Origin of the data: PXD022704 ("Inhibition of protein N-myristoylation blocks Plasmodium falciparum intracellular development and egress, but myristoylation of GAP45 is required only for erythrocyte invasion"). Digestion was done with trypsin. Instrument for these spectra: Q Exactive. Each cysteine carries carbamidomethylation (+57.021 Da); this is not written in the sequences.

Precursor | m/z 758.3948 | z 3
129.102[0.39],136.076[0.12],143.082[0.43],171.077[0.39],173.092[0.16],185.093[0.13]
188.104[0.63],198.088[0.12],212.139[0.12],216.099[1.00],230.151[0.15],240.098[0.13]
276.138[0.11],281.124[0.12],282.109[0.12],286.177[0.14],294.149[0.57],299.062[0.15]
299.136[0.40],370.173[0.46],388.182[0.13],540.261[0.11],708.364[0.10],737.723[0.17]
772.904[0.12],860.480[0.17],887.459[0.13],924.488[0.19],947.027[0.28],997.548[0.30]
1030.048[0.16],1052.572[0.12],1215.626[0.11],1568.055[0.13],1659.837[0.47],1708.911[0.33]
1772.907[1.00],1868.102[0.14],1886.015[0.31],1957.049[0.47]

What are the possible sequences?
NTTAIIDETVYKFEQLIM(ox)K (99%)

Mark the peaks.
1772.907 is y14; 216.099 is b2; 188.104 is a2; 294.149 is y2; 1957.049 is y16; 1659.837 is y13; 370.173 is b4-H2O; 299.136 is b3-H2O; 129.102 is y1-H2O; 1708.911 is y14-CH4SO; 1886.015 is y15; 924.488 is y7; 173.092 is int TA; 230.151 is y2-CH4SO; 286.177 is int TAI; 388.182 is b4; 1052.572 is y8; 772.904 is y12²⁺; 136.076 is imm. Y; 198.088 is b2-H2O; 1215.626 is y9; 276.138 is y2-H2O

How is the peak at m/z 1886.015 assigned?
m/z 1886.015 = y15; the last 15 residues (IIDETVYKFEQLIMK), charge 1+.

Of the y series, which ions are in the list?
y2, y7, y8, y9, y12, y13, y14, y15 and y16.

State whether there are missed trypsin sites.
Cleavage did not occur after K12; the total is 1.

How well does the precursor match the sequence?
Error -1.5 ppm vs. calculated m/z 758.3960.